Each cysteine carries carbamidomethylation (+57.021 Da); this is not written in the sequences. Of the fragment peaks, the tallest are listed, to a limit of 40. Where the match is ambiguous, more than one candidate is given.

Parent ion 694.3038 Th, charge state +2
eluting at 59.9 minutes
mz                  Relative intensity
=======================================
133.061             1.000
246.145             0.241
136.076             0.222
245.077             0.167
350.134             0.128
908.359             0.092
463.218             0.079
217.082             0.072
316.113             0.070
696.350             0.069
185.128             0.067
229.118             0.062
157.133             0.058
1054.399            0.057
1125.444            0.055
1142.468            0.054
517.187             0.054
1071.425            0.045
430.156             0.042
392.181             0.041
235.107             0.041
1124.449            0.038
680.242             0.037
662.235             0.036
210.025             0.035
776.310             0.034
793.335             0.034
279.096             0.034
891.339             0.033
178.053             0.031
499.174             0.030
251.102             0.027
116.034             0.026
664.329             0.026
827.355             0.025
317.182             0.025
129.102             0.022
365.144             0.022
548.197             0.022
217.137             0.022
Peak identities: 133.061 -> y1 +N, 246.145 -> y2 +I, 317.182 -> y3 +A, 245.077 -> b2 +DE, 316.113 -> b3 +A, 430.156 -> b4 +N, 517.187 -> b5 +S, 793.335 -> b7 +YL, 908.359 -> b8 +D, 1071.425 -> b9 +Y, 1142.468 -> b10 +A, 116.034 -> y1-NH3, 229.118 -> y2-NH3, 463.218 -> y4-NH3, 499.174 -> b5-H2O, 662.235 -> b6-H2O, 776.310 -> b7-NH3, 891.339 -> b8-NH3, 1054.399 -> b9-NH3, 1124.449 -> b10-H2O, 1125.444 -> b10-NH3, 217.082 -> a2, 157.133 -> internal AI-CO, 185.128 -> internal AI, 235.107 -> internal YA, 251.102 -> internal SY, 279.096 -> internal DY, 350.134 -> internal DYA, 365.144 -> internal NSY, 392.181 -> internal YLD, 136.076 -> imm(Y)
Peptide: DEANSYLDYAIN [99%]
Mods: none
Molecular formula: C60H86N14O24
Theoretical neutral mass: 1386.5939 Da
Share of listed intensity explained: 91%
Protein match: C-phycocyanin alpha subunit (cpcA, Q54715)
Protein positions: 148-159
Organism: Synechocystis sp.

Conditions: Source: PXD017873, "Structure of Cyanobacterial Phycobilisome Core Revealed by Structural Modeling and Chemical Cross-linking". This one is from Synechocystis sp. PCC 6803 substr. GT-S. The study aims to model the structure of the cyanobacterial phycobilisome core and its coupling to the photosystems. Isolated phycobilisome core preparations were cross-linked with an isotope-coded cross-linker, and the cross-links were identified by mass spectrometry. The cross-link restraints were combined with homology modeling. Sample details: treatment: BS3 chemical cross-linking. Cleavage enzyme: trypsin. The experiment used Q Exactive HF as its mass spectrometer.